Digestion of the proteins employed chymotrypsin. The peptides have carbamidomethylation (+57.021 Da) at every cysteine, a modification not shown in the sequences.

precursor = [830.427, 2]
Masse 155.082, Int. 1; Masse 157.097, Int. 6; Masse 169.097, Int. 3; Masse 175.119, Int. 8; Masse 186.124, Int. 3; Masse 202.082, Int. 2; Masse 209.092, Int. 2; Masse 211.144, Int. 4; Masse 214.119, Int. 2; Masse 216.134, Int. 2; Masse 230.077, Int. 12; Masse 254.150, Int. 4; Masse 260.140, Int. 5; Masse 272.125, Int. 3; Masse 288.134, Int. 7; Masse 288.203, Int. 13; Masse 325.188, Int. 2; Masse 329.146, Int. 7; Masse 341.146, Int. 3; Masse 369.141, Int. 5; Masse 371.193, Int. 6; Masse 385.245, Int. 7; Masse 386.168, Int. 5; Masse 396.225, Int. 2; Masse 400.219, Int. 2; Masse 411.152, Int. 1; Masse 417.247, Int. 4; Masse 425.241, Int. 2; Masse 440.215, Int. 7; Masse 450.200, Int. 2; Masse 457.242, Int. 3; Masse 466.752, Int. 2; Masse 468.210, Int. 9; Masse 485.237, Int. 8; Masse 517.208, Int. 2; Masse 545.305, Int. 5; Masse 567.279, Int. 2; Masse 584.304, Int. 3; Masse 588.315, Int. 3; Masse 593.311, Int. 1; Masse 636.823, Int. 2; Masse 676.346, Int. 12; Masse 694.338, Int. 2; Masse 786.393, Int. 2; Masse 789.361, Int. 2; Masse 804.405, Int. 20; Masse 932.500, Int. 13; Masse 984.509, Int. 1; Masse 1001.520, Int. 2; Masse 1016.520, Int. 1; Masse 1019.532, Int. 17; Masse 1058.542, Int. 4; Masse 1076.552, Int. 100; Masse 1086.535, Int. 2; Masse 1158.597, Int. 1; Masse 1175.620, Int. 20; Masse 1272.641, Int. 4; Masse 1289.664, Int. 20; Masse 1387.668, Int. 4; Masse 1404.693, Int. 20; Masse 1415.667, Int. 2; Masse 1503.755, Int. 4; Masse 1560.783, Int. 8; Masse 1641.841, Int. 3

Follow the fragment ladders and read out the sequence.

The neutral mass is 1658.839 Da for the 2+ precursor at m/z 830.427.

Here is the y series, read from the C-terminus and starting from water plus a proton (19.018):
y1 175.119: +156.101 = R
y2 288.203: +113.084 = L/I
y3 417.247: +129.044 = E
y4 545.305: +128.058 = Q
y5 676.346: +131.041 = M
y6 804.405: +128.059 = Q
y7 932.500: +128.095 = K
y8 1019.532: +87.032 = S
y9 1076.552: +57.020 = G
y10 1175.620: +99.068 = V
y11 1289.664: +114.044 = N
y12 1404.693: +115.029 = D
y13 1503.755: +99.062 = V
y14 1560.783: +57.028 = G
Last y -> MH+ (whole peptide): 99.06 = V

Stepping through the b ions from the N-terminus, beginning from a proton (1.007):
b ion 157.097: +156.090 = perhaps R, or G + V (order unknown)
b ion 371.193: +214.096 = perhaps D + V (order unknown)
b ion 485.237: +114.044 = N
b ion 584.304: +99.067 = V
b ion 984.509: +400.205 = an unresolved gap

Spectrum assigned to VGVDNVGSKQMQEIR (calc. 1658.841 Da). Caveat: nothing in these steps tells L from I.

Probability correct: 0.99
Identified fragments: 175.119 y1, 288.203 y2, 417.247 y3, 545.305 y4, 676.346 y5, 804.405 y6, 932.500 y7, 466.752 y7 2+, 1019.532 y8, 1076.552 y9, 1175.620 y10, 588.315 y10 2+, 1289.664 y11, 1404.693 y12, 1503.755 y13, 1560.783 y14, 157.097 b2, 371.193 b4, 485.237 b5, 584.304 b6, 984.509 b10, 400.219 y3-NH3, 786.393 y6-H2O, 1001.520 y8-H2O, 1058.542 y9-H2O, 1158.597 y10-NH3, 1272.641 y11-NH3, 636.823 y11-NH3 2+, 1387.668 y12-NH3, 694.338 y12-NH3 2+, 468.210 b5-NH3, 567.279 b6-NH3, 457.242 a5, 186.124 int NV-CO, 202.082 int DN-CO, 214.119 int NV, 216.134 int SK, 230.077 int DN, 272.125 int GVD, 329.146 int VDN, 386.168 int GVDN, 517.208 int QMQE